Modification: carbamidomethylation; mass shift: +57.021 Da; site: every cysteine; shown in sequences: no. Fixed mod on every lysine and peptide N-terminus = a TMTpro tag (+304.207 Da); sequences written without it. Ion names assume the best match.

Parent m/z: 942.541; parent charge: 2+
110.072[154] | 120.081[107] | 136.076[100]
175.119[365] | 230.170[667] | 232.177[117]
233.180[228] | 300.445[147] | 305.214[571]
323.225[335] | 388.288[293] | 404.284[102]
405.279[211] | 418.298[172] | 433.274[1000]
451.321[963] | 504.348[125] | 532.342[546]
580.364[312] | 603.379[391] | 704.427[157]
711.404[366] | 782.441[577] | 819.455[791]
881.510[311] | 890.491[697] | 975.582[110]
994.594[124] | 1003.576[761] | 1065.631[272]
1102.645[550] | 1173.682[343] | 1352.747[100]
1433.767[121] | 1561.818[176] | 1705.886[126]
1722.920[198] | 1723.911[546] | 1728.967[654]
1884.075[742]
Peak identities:
451.321	y(1) +K
580.364	y(2) +E
711.404	y(3) +M
782.441	y(4) +A
881.510	y(5) +V
994.594	y(6) +L
1065.631	y(7) +A
1352.747	y(10) +ATD
433.274	b(1) +Q
532.342	b(2) +V
603.379	b(3) +A
704.427	b(4) +T
819.455	b(5) +D
890.491	b(6) +A
1003.576	b(7) +L
1102.645	b(8) +V
1173.682	b(9) +A
1433.767	b(11) +ME
405.279	a(1)
504.348	a(2)
975.582	a(7)
1884.075	prec
305.214	whole tag
Likeliest peptide: QVATDALVAMEK (confidence 0.99)
Calculated monoisotopic mass: 1883.0683 Da
Species: Homo sapiens
Precursor neutral mass: 1883.067 Da
Specificity: one end was not made by the enzyme

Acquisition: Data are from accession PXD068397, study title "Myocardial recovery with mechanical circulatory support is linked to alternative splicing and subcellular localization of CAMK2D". Biological source: Homo sapiens. Proteins were subjected to digestion with trypsin. Spectrometer: Q Exactive HF-X. Fragment peaks have been charge-reduced to 1+ wherever their charge could be determined.